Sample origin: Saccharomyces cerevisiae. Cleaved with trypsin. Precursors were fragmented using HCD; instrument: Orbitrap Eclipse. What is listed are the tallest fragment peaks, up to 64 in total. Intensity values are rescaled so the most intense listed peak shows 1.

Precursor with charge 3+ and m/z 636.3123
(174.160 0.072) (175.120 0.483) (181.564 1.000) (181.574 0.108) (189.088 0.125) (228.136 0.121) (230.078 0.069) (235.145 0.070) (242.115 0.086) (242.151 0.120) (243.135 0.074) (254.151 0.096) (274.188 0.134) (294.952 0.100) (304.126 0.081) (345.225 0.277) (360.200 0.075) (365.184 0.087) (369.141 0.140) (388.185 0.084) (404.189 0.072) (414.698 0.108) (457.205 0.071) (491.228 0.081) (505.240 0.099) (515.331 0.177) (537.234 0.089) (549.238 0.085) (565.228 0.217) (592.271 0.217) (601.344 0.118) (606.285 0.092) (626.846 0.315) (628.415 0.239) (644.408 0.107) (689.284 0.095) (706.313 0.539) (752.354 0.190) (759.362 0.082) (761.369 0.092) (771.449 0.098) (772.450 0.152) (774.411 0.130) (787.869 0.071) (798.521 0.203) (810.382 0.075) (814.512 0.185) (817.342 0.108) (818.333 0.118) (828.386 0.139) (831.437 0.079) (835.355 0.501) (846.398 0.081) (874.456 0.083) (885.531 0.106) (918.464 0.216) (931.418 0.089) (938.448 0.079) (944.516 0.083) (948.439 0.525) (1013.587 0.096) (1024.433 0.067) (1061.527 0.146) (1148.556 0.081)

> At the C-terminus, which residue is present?
Residue: arginine (R).

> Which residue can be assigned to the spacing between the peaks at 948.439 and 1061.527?
Subtraction gives 113.088, which matches the residue mass of leucine or isoleucine (L/I) (113.084).

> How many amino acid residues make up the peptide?
17 amino acid residues.

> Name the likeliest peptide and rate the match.
STAQSNK(ac)SILENSTNDR (prob. 99%)

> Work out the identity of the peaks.
175.12 y(1), 404.19 y(3), 505.24 y(4), 592.27 y(5), 706.31 y(6), 835.36 y(7), 948.44 y(8), 1061.53 y(9), 1148.56 y(10), 189.09 b(2), 388.19 b(4), 759.36 b(7), 846.40 b(8), 689.28 y(6)-NH3, 817.34 y(7)-H2O, 818.33 y(7)-NH3, 931.42 y(8)-NH3, 242.12 b(3)-H2O, 457.21 b(5)-H2O, 828.39 b(8)-H2O, 414.70 b(8)-H2O++, 230.08 internal ND, 243.14 internal LE

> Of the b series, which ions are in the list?
b2, b4, b7 and b8.

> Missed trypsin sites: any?
No missed cleavages.

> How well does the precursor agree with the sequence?
We calculate m/z 636.3082, so the error is +6.4 ppm.

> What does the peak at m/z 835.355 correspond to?
That peak, m/z 835.355, is y(7): the last 7 residues (ENSTNDR), charge 1+.